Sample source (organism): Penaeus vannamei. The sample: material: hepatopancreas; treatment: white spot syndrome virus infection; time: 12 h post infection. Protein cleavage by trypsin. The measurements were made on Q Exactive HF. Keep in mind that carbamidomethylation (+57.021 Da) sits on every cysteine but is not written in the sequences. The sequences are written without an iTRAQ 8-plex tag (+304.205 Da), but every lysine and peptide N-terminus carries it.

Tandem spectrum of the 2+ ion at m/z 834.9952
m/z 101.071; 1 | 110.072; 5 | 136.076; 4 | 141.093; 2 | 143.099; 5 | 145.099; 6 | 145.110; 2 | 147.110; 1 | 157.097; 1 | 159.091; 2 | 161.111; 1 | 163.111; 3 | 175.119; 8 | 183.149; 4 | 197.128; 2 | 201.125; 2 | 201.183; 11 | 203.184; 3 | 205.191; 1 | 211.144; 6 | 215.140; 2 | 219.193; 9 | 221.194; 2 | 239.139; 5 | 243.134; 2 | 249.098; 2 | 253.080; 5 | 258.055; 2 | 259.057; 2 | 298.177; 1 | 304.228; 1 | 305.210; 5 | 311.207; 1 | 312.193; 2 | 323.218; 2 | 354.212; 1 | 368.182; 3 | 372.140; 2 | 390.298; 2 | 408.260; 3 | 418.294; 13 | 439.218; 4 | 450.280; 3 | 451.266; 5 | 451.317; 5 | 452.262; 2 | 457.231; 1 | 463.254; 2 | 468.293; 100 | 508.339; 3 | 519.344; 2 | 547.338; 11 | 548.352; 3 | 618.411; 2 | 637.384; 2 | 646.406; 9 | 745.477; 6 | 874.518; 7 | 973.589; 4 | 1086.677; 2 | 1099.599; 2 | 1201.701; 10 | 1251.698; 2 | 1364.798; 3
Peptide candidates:
1) LEVVEVLDPPVR: firm, 99%
Modifications: only the fixed ones
Formula: C69[13C]7H129N18[15N]O22
Calculated mass: 1667.9765 Da
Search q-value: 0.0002
Protein's organism: Penaeus vannamei
Neutral mass: 1667.976 Da
Termini: one end was not made by the enzyme
Explained peaks: y1 (175.119), int PV (197.128), y3-NH3 (354.212), a1 (390.298), b1 (418.294), y4-H2O (450.280), y4-NH3 (451.266), int EVVE (457.231), y4 (468.293), a2 (519.344), b2 (547.338), a3 (618.411), b3 (646.406), b4 (745.477), b5 (874.518), b6 (973.589), b7 (1086.677), b8 (1201.701), y11 (1251.698)